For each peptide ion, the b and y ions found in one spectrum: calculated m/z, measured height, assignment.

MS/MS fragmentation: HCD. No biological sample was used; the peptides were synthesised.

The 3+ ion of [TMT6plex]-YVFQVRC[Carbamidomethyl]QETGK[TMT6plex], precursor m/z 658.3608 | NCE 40
m=376.276 h=51 (y1)
m=393.234 h=88 (b1)
m=433.297 h=61 (y2)
m=492.302 h=100 (b2)
m=511.803 h=15 (b6^2)
m=534.345 h=80 (y3)
m=554.293 h=7 (y7^2)
m=603.827 h=7 (y8^2)
m=639.370 h=81 (b3)
m=663.387 h=37 (y4)
m=667.856 h=10 (y9^2)
m=720.369 h=10 (b9^2)
m=741.390 h=21 (y10^2)
m=767.429 h=89 (b4)
m=790.924 h=28 (y11^2)
m=791.446 h=43 (y5)
m=866.497 h=37 (b5)
m=951.477 h=32 (y6)

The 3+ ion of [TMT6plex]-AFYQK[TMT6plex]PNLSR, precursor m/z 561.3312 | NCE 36
m=175.119 h=51 (y1)
m=262.151 h=5 (y2)
m=293.669 h=1 (y5^2)
m=301.207 h=22 (b1)
m=375.235 h=4 (y3)
m=448.276 h=19 (b2)
m=472.298 h=4 (y6^2)
m=489.278 h=2 (y4)
m=536.327 h=7 (y7^2)
m=548.831 h=100 (b5^2)
m=586.331 h=35 (y5)
m=597.358 h=1 (b6^2)
m=611.339 h=14 (b3)
m=617.859 h=14 (y8^2)
m=654.379 h=43 (b7^2)
m=691.393 h=29 (y9^2)
m=710.921 h=18 (b8^2)
m=739.398 h=13 (b4)
m=754.437 h=37 (b9^2)
m=943.589 h=5 (y6)
m=1071.647 h=3 (y7)
m=1234.711 h=3 (y8)

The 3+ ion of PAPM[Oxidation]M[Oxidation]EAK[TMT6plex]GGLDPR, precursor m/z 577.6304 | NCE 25
m=169.097 h=3 (b2)
m=175.119 h=2 (y1)
m=272.172 h=100 (y2)
m=557.304 h=1 (y5)
m=559.283 h=2 (b8^2)
m=614.326 h=9 (y6)
m=730.360 h=85 (b12^2)
m=781.897 h=6 (y12^2)

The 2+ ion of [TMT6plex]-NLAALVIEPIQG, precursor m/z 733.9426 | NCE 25
m=204.098 h=35 (y2)
m=317.182 h=3 (y3)
m=414.235 h=72 (y4)
m=457.297 h=1 (b2)
m=528.334 h=2 (b3)
m=543.277 h=10 (y5)
m=599.371 h=6 (b4)
m=656.361 h=2 (y6)
m=712.456 h=19 (b5)
m=755.430 h=1 (y7)
m=811.524 h=38 (b6)
m=924.608 h=32 (b7)
m=1053.651 h=100 (b8)
m=1263.787 h=15 (b10)

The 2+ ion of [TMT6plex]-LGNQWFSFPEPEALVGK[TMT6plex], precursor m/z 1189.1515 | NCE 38
m=343.254 h=27 (b1)
m=376.276 h=31 (y1)
m=400.276 h=15 (b2)
m=433.297 h=100 (y2)
m=514.319 h=31 (b3)
m=532.366 h=48 (y3)
m=642.377 h=58 (b4)
m=645.450 h=22 (y4)
m=716.487 h=23 (y5)
m=828.457 h=39 (b5)
m=845.529 h=2 (y6)
m=942.582 h=53 (y7)
m=975.525 h=32 (b6)
m=1062.557 h=33 (b7)
m=1071.625 h=3 (y8)
m=1168.677 h=38 (y9)
m=1209.625 h=20 (b8)
m=1306.678 h=1 (b9)
m=1315.746 h=7 (y10)
m=1402.778 h=7 (y11)
m=1435.721 h=8 (b10)
m=1549.846 h=4 (y12)
m=1661.816 h=1 (b12)

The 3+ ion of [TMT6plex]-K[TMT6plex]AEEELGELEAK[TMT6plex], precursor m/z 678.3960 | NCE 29
m=376.276 h=15 (y1)
m=394.258 h=8 (b3^2)
m=447.313 h=34 (y2)
m=458.779 h=11 (b4^2)
m=523.300 h=36 (b5^2)
m=576.355 h=36 (y3)
m=579.842 h=50 (b6^2)
m=608.353 h=22 (b7^2)
m=672.874 h=100 (b8^2)
m=689.440 h=26 (y4)
m=729.416 h=51 (b9^2)
m=793.938 h=52 (b10^2)
m=818.482 h=9 (y5)
m=829.456 h=15 (b11^2)
m=875.504 h=28 (y6)
m=988.588 h=7 (y7)
m=1045.593 h=3 (b5)
m=1117.630 h=3 (y8)
m=1158.677 h=3 (b6)
m=1246.673 h=3 (y9)